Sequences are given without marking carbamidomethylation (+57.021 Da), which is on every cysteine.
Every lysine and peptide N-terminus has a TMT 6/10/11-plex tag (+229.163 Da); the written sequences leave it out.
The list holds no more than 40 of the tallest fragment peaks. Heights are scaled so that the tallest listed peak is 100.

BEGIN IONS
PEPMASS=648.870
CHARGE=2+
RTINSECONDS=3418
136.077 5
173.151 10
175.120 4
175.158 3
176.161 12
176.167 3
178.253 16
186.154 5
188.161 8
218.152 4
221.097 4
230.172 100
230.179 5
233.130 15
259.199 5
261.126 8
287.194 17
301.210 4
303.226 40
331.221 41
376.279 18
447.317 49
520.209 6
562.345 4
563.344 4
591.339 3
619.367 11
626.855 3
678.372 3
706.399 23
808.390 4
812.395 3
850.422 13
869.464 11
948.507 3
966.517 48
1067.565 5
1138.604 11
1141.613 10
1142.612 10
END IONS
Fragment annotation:
mz,ion
136.08,imm Y
230.17,cleaved tag
233.13,int PY-CO
261.13,int PY
303.23,a1
331.22,b1
376.28,y1
447.32,y2
520.21,int PYSGD
562.35,y3
563.34,a3
591.34,b3
619.37,y4
678.37,b4
706.40,y5
850.42,b6
869.46,y6
948.51,y7-H2O
966.52,y7
Possible sequences:
  TPYSGDAK (99%)
Modified residues: only the fixed ones
Chemical formula: C52[13C]8H95N11[15N]2O18
Calculated monoisotopic mass: 1295.7127 Da
Matched intensity: 74%
Bonds covered: 7 of 7
Protein match: DEAD/DEAH box helicase domain protein (Dhaf_0631, B8FV51)
Position in protein: 204-211

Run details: Species sampled: Desulfitobacterium hafniense DCB-2. Desulfitobacterium hafniense strain DCB-2 was grown in six conditions (pyruvate fermentation and five respiratory combinations of electron donors: pyruvate, lactate, H2; and acceptors: fumarate, the organohalide 3-chloro-4-hydroxyphenylacetate) to identify proteins linked to each energy metabolism. Triplicate cultures (18 samples) were split over two TMT10plex sets with a pooled bridge channel, each set fractionated into 12 OFF-Gel fractions. The sample was digested using trypsin. Acquisition: HCD on Orbitrap Fusion Lumos.